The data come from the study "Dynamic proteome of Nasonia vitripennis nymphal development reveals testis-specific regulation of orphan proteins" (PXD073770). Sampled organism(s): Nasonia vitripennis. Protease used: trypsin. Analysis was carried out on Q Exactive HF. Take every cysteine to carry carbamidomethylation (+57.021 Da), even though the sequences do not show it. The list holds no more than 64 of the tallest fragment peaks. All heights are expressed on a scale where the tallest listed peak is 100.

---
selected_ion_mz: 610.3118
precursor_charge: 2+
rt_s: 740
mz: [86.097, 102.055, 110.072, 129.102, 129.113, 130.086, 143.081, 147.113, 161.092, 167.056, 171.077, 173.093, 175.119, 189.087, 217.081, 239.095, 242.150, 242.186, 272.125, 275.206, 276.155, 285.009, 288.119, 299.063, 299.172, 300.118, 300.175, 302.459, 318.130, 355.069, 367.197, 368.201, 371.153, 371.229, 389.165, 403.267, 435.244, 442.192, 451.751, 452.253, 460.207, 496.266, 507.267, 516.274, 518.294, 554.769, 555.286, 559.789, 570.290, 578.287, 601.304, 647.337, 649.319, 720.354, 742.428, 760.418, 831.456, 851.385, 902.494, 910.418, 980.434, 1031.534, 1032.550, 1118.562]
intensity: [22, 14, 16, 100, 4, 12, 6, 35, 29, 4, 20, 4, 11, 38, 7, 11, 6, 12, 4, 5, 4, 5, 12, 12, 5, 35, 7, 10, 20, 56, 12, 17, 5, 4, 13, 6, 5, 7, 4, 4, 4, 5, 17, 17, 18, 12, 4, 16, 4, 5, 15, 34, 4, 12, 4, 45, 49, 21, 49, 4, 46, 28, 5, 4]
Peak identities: 147.113 is y1 +K; 275.206 is y2 +K; 403.267 is y3 +Q; 518.294 is y4 +D; 647.337 is y5 +E; 760.418 is y6 +L; 831.456 is y7 +A; 902.494 is y8 +A; 451.751 is y8^2; 1031.534 is y9 +E; 516.274 is y9^2; 1118.562 is y10 +S; 559.789 is y10^2; 189.087 is b2 +TS; 318.130 is b3 +E; 389.165 is b4 +A; 460.207 is b5 +A; 129.102 is y1-H2O; 130.086 is y1-NH3; 507.267 is y9-H2O^2; 171.077 is b2-H2O; 300.118 is b3-H2O; 371.153 is b4-H2O; 442.192 is b5-H2O; 555.286 is b6-H2O; 161.092 is a2; 601.304 is p-H2O^2; 143.081 is internal AA; 217.081 is internal SE; 272.125 is internal EAA; 288.119 is internal SEA; 86.097 is immonium L/I; 102.055 is immonium E; 452.253 is y8^2 13C
Best candidate: TSEAALEDQKK
Conf.: high, 99%
Runners-up: none close
Mods: none; Chemical formula: C50H86N14O21; Mass error: -0.1 ppm; Share of listed intensity explained: 68%; Bonds covered: 10 of 10; Source protein: Structural maintenance of chromosomes protein (A0A7M6UUX6); Residues: 445-455; Protein's organism: Nasonia vitripennis; Precursor neutral mass: 1218.609 Da